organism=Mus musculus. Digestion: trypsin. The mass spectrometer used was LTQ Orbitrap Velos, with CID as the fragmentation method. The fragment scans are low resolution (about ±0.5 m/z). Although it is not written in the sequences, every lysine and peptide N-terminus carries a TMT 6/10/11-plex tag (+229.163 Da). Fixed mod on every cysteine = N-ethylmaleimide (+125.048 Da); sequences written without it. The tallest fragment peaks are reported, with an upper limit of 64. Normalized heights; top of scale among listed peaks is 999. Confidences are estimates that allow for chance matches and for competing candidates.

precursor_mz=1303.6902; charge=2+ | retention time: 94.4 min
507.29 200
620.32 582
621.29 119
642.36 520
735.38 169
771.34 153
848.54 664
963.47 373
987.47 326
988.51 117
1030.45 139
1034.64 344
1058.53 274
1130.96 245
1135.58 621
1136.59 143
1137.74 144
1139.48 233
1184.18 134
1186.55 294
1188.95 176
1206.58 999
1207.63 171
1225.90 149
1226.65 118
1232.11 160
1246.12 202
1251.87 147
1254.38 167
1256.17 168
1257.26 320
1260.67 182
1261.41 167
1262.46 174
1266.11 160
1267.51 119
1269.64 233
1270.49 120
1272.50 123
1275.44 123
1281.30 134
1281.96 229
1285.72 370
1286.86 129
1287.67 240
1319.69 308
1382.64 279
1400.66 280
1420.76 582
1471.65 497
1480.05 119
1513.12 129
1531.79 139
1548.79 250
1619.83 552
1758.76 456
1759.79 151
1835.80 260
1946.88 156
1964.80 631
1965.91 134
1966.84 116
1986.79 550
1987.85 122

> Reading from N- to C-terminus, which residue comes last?
Lysine (K).

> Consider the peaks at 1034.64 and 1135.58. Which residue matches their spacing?
Between the peaks lies a gap of 100.94, matching threonine (T), for which the residue mass is 101.05.

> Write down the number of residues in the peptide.
It has 20 residues.

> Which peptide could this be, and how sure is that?
VPTDESEAQTLATADLDLMK
Certainty: 99%

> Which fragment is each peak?
1206.58 [y9], 848.54 [y5], 1964.80 [y16], 1135.58 [y8], 1420.76 [y11], 620.32 [y3], 1619.83 [y13], 1986.79 [b17], 642.36 [b4], 1471.65 [b12], 1758.76 [b15], 963.47 [y6], 1034.64 [y7], 987.47 [b7], 1319.69 [y10], 1186.55 [b9], 1400.66 [b11], 1382.64 [b11-H2O], 1058.53 [b8], 1835.80 [y15], 1548.79 [y12], 1287.67 [b10], 1139.48 [y19(2+)], 1269.64 [b10-H2O], 507.29 [y2], 1207.63 [y9 M+1], 735.38 [y4], 1946.88 [y16-H2O], 771.34 [b5], 1759.79 [b15 M+1], 1136.59 [y8 M+1], 1030.45 [a8], 1531.79 [y12-NH3], 1965.91 [y16 M+1], 1987.85 [b17 M+1], 1270.49 [b10-H2O M+1], 621.29 [y3 M+1], 988.51 [b7 M+1]

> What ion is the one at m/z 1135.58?
m/z 1135.58 is identified as y8, representing the last 8 residues (TADLDLMK), charge 1+.

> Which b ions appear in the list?
b4, b5, b7, b8, b9, b10, b11, b12, b15 and b17.